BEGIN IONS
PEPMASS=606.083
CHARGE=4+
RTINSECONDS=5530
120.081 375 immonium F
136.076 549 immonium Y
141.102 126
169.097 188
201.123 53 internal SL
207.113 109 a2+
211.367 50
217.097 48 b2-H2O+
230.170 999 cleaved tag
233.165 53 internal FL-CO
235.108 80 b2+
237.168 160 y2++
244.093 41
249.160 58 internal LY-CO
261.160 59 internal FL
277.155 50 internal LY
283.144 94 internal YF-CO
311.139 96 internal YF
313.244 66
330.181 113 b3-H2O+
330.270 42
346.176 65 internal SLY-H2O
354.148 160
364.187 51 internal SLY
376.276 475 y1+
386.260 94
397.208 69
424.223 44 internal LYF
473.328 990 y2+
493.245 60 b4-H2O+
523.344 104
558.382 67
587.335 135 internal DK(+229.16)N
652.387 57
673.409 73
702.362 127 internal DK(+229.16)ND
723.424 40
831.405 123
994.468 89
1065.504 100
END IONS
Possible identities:
1. FSLYFLAYEDK(+229.16)NDIPK(+229.16) (0.60)
Measured neutral mass: 2420.303 Da

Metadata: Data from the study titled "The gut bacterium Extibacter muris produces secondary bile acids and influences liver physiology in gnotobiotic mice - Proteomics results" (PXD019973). The sample comes from Mus musculus. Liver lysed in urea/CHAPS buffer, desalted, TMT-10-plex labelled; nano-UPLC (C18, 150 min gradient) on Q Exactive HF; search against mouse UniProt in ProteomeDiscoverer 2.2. The sample: material: liver. The peptides come from proteins digested with trypsin. Measured on Q Exactive HF.